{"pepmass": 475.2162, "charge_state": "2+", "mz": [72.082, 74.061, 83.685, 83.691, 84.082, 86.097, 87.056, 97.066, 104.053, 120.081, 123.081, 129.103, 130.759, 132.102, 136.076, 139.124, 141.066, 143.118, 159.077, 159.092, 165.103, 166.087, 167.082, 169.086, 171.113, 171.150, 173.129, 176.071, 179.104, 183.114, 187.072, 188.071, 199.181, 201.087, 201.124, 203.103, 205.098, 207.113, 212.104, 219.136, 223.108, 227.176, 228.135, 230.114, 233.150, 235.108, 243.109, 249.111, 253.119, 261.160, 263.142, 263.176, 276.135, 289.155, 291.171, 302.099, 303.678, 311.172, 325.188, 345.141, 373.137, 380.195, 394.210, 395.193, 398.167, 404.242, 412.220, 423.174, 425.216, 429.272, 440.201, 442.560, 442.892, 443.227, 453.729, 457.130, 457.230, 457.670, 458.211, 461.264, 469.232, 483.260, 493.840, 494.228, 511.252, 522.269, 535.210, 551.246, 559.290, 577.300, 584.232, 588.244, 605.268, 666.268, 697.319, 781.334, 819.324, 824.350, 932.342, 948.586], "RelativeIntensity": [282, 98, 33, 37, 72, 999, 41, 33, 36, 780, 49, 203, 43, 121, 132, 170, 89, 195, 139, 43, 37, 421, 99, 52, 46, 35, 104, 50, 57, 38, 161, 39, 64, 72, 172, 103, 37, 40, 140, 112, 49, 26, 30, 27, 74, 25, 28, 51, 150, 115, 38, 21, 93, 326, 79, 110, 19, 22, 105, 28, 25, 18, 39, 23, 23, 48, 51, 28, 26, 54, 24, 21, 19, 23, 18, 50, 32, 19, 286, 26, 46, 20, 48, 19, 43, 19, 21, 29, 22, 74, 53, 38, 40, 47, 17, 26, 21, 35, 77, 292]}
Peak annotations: 166.087 (y1 +F) | 253.119 (y2 +S) | 577.300 (y5 +PNL) | 187.072 (b2 +GE) | 302.099 (b3 +D) | 373.137 (b4 +A) | 584.232 (b6 +PN) | 697.319 (b7 +L) | 235.108 (y2-H2O) | 559.290 (y5-H2O) | 159.077 (a2) | 345.141 (a4) | 325.188 (internal PNL) | 398.167 (internal DAPN) | 412.220 (internal PNLS) | 86.097 (immonium L/I) | 87.056 (immonium N) | 120.081 (immonium F)
Assignment: GEDAPNLSF
Posterior probability: 99%
Chemical formula: C41H60N10O16 | Calculated mass: 948.4189 Da | Source protein: Serologically defined colon cancer antigen 8 (SDCCAG8, Q86SQ7) | Taxon: Homo sapiens | Measured neutral mass: 948.418 Da | Stretches of unproven order: G1-E2, P5-N6

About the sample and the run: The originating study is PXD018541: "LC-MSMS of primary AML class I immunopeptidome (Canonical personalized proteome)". Origin (species): Homo sapiens. Sample conditions: material: xenograft tumor from NSG mouse; clinical group: acute myeloid leukemia; extract: MHC class I peptides. Measurement was carried out with no protease digestion. Instrument = Q Exactive HF.